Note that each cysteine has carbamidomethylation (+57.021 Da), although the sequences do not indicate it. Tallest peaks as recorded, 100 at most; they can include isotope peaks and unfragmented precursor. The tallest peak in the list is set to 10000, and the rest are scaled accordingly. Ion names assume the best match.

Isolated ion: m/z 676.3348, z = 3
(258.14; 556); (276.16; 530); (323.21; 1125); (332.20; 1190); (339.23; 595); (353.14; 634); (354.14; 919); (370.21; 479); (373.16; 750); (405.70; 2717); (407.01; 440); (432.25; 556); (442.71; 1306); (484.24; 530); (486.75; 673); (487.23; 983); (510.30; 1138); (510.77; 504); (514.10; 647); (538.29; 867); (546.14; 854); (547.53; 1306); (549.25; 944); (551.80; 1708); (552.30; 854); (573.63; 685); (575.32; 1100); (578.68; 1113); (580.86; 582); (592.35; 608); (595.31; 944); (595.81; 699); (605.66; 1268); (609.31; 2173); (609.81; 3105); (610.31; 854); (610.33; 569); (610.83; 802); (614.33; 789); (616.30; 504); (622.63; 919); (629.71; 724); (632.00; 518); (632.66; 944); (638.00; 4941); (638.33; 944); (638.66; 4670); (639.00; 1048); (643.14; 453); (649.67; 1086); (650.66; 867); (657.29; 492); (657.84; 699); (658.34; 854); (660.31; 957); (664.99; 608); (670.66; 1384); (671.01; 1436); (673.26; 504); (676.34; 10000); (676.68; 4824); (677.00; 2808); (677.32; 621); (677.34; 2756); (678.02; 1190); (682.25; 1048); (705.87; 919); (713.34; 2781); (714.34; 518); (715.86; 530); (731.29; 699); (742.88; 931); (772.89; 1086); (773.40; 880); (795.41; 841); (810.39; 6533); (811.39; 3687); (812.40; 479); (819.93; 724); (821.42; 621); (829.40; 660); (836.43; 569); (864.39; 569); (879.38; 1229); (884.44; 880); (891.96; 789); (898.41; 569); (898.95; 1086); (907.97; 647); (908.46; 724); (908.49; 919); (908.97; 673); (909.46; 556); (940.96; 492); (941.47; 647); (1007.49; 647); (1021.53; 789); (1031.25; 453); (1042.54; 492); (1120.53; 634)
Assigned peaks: 276.16 -> y(2) +EK, 616.30 -> y(5) +NPE, 713.34 -> y(6) +P, 810.39 -> y(7) +P, 405.70 -> y(7)++, 510.77 -> y(9)++ +PL, 907.97 -> y(17)++, 638.00 -> y(18)+++ +P, 484.24 -> b(5), 879.38 -> b(9), 1007.49 -> b(10) +K, 609.31 -> b(12)++ +PL, 657.84 -> b(13)++ +P, 940.96 -> b(18)++, 258.14 -> y(2)-H2O, 819.93 -> y(15)-H2O++, 898.95 -> y(17)-H2O++, 670.66 -> precursor-NH3+++, 676.34 -> precursor+++, 370.21 -> int. GSKP, 609.81 -> b(12)++ 13C, 610.31 -> b(12)++ 13C2, 658.34 -> b(13)++ 13C, 676.68 -> precursor+++ 13C, 714.34 -> y(6) 13C, 811.39 -> y(7) 13C
ID: DPGTLNHGSKPLPPNPEEK [99%]
Elemental formula: C88H139N25O30
Calculated mass: 2026.0120 Da
Error: -14.5 ppm
Order taken from the database: G3-L5, N6-S9, P11-L12, N15-E17

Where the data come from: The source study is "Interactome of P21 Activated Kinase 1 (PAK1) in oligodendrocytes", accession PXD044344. The sample material stems from Rattus norvegicus. Sample conditions: material: primary oligodendrocyte culture cells; treatment: anti-PAK1 immunoprecipitation; time: 4 days in vitro; extract: PAK1 immunoprecipitate, in-gel trypsin digest. Protein digestion was performed with trypsin. Analysis was carried out on timsTOF Pro.